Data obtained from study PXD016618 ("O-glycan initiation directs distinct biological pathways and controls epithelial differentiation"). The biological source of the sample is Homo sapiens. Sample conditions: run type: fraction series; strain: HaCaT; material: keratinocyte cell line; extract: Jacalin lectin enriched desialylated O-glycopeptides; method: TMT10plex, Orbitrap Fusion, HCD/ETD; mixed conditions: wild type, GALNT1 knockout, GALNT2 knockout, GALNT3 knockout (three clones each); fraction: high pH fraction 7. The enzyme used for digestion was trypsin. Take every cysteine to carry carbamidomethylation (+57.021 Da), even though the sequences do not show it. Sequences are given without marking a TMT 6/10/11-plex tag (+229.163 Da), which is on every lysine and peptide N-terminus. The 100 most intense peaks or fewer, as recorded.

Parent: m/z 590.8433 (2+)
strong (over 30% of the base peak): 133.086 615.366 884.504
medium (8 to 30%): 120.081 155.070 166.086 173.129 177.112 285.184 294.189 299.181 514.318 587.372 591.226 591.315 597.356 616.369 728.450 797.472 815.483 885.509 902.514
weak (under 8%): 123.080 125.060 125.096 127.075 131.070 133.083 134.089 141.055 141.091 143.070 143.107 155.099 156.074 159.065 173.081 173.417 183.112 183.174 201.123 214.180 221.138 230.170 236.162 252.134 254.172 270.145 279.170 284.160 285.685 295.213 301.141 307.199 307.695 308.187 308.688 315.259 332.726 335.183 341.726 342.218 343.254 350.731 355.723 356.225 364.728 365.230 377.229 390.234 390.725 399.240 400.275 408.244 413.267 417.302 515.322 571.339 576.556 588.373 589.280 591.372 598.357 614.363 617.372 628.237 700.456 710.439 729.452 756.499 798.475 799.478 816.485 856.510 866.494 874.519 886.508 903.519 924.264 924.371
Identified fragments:
- 615.366: b4
- 884.504: b7-H2O
- 616.369: b4 iso1
- 514.318: b3
- 597.356: b4-H2O
- 120.081: F immonium
- 166.086: y1
- 902.514: b7
- 173.129: int. IS-CO
- 587.372: a4
- 728.450: b5
- 885.509: b7-H2O iso1
- 797.472: b6-H2O
- 815.483: b6
- 279.170: y2
- 700.456: a5
- 903.519: b7 iso1
- 617.372: b4 iso2
- 201.123: int. IS
- 515.322: b3 iso1
- 874.519: a7
- 816.485: b6 iso1
- 343.254: b1
- 400.275: b2
- 729.452: b5 iso1
- 230.170: intact tag
- 598.357: b4-H2O iso1
- 588.373: a4 iso1
- 886.508: b7-H2O iso2
- 798.475: b6-H2O iso1
- 710.439: b5-H2O
- 799.478: b6-H2O iso2
- 183.112: int. IS-H2O
- 315.259: a1
Sequence: LGNTISSLF
Match probability: 0.99
Alternative assignments: n/a
Formula: C51[13C]4H90N11[15N]O16
Calculated mass: 1179.6702 Da
Share of listed intensity explained: 56%
Backbone bonds with an ion: 8 of 8
Source protein: Hypoxia up-regulated protein 1 (HYOU1, Q9Y4L1)
Location: 577-585
Observed mass: 1179.672 Da
Order taken from the database: none